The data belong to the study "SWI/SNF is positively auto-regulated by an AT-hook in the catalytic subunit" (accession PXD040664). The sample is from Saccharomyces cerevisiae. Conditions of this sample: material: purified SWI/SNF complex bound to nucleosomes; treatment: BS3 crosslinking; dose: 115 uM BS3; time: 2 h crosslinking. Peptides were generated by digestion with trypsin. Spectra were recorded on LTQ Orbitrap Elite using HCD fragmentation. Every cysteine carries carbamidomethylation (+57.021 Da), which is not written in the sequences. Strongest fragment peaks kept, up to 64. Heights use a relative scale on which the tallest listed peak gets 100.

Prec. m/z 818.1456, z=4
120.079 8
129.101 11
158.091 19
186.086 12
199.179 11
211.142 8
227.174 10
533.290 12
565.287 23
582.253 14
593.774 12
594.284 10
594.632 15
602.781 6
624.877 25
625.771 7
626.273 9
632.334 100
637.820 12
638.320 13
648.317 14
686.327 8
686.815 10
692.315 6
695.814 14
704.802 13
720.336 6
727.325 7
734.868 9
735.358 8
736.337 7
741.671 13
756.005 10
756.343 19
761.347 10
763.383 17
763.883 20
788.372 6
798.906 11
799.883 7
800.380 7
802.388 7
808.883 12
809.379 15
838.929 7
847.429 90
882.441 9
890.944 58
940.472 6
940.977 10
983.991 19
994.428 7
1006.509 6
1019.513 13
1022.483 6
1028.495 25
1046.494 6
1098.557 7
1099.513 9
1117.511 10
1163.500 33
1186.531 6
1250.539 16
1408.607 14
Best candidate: NAPLDSKDEN(deam)FASVSPAGPSSVHNAKN(deam)GTLDK - 0.40; NAPLDSKDENFASVSPAGPSSVHNAKN(deam)GTLDK via the M+1 peak - 0.30; N(deam)APLDSKDENFASVSPAGPSSVHNAKN(deam)GTLDK - 0.05
Precursor neutral mass: 3268.553 Da
Fragment matches (top candidate):
120.079 8 Imm-F
129.101 11 y1-H2O
158.091 19 a2
186.086 12 b2
199.179 11 n/a
211.142 8 n/a
227.174 10 n/a
533.290 12 y5
565.287 23 y17+++
582.253 14 n/a
593.774 12 n/a
594.284 10 n/a
594.632 15 n/a
602.781 6 n/a
624.877 25 n/a
625.771 7 n/a
626.273 9 n/a
632.334 100 n/a
637.820 12 n/a
638.320 13 n/a
648.317 14 y6
686.327 8 n/a
686.815 10 b13-H2O++
692.315 6 n/a
695.814 14 b13++
704.802 13 n/a
720.336 6 n/a
727.325 7 n/a
734.868 9 y14++
735.358 8 n/a
736.337 7 b14-H2O++
741.671 13 n/a
756.005 10 n/a
756.343 19 n/a
761.347 10 n/a
763.383 17 y15++
763.883 20 y15++ isotope
788.372 6 n/a
798.906 11 y16++
799.883 7 n/a
800.380 7 n/a
802.388 7 n/a
808.883 12 n/a
809.379 15 n/a
838.929 7 y17-NH3++
847.429 90 y17++
882.441 9 y18-NH3++
890.944 58 y18++
940.472 6 y19++
940.977 10 y19++ isotope
983.991 19 y20++
994.428 7 n/a
1006.509 6 n/a
1019.513 13 y21++
1022.483 6 n/a
1028.495 25 n/a
1046.494 6 n/a
1098.557 7 y10
1099.513 9 n/a
1117.511 10 n/a
1163.500 33 n/a
1186.531 6 n/a
1250.539 16 n/a
1408.607 14 n/a